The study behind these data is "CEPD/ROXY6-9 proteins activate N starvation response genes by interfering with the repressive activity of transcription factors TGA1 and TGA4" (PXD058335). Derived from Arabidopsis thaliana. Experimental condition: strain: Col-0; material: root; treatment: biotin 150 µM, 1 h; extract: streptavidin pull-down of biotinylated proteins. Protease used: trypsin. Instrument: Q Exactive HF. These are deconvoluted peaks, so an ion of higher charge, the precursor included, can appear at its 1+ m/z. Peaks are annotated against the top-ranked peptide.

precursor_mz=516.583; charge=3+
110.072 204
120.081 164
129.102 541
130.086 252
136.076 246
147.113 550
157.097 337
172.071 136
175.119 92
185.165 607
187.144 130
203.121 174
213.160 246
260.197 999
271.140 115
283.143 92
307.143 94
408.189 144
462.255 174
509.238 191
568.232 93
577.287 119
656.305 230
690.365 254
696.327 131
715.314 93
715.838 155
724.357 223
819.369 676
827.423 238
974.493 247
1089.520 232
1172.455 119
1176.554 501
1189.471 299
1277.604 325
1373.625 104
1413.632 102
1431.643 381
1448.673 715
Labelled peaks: 110.072 -> imm H, 120.081 -> imm F, 129.102 -> a(2), 130.086 -> y(1)-NH3, 147.113 -> y(1), 157.097 -> b(2), 172.071 -> internal GN, 260.197 -> y(2), 271.140 -> b(3), 462.255 -> y(4), 577.287 -> y(5), 690.365 -> y(6), 696.327 -> y(12)++, 715.838 -> y(13)-H2O++, 827.423 -> y(7), 974.493 -> y(8), 1089.520 -> y(9), 1176.554 -> y(10), 1277.604 -> y(11), 1373.625 -> y(12)-H2O, 1431.643 -> y(13)-NH3, 1448.673 -> y(13)
Possible identities:
* VGNTSDFHLDSDIK, secure, 99%
PTMs: none
Elemental formula: C66H102N18O25
Share of listed intensity explained: 64%
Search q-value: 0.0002
From protein: Polyadenylation and cleavage factor homolog 4 (PCFS4, Q0WPF2)
Protein positions: 389-402
Protein's organism: Arabidopsis thaliana
Order not shown by the fragments: S11-D12